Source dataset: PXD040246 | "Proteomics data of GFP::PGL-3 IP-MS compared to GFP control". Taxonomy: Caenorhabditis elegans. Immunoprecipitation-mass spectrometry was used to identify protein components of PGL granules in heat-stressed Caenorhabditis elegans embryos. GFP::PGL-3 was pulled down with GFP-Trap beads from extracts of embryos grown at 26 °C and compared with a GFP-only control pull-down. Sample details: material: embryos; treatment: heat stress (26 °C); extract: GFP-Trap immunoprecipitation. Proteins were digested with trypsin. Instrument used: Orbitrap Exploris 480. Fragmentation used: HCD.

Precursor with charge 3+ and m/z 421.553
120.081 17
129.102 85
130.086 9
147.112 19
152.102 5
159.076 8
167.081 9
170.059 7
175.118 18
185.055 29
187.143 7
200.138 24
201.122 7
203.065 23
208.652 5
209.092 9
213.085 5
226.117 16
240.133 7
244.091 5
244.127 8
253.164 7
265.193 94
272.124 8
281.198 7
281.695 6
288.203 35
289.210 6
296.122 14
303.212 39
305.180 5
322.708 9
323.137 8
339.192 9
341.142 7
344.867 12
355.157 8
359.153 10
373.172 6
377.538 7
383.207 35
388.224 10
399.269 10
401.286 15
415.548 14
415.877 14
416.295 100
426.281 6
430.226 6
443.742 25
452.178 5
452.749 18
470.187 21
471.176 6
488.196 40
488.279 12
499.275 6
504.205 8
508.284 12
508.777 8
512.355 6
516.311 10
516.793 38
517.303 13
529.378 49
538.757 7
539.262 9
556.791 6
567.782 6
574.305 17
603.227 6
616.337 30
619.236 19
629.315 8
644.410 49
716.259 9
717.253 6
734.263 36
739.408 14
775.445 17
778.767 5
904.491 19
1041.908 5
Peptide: DDKEMDLIRK
Est. probability: 99%
Next best: none in contention
Formula: C52H91N15O19S | Calculated mass: 1261.6336 Da | Organism: Caenorhabditis elegans | Measured neutral mass: 1261.637 Da
What each peak is:
y1-H2O	129.102
y1-NH3	130.086
y1	147.112
y3-NH3++	200.138
a2	203.065
y3++	208.652
int(DK)	244.127
y4++	265.193
y2	303.212
y5++	322.708
b3-H2O	341.142
y8+++	344.867
int(DKE-H2O)	355.157
b3	359.153
int(DKE)	373.172
y9+++	383.207
y6++	388.224
y3-NH3	399.269
p-H2O+++	415.548
p-NH3+++	415.877
y3	416.295
y7-H2O++	443.742
y7++	452.749
b4-H2O	470.187
b4-NH3	471.176
b4	488.196
y8-NH3++	508.284
y4-NH3	512.355
y8++	516.793
y4	529.378
y9++	574.305
b5	619.236
y5	644.410
b6-H2O	716.259
b6	734.263
y6	775.445
y7	904.491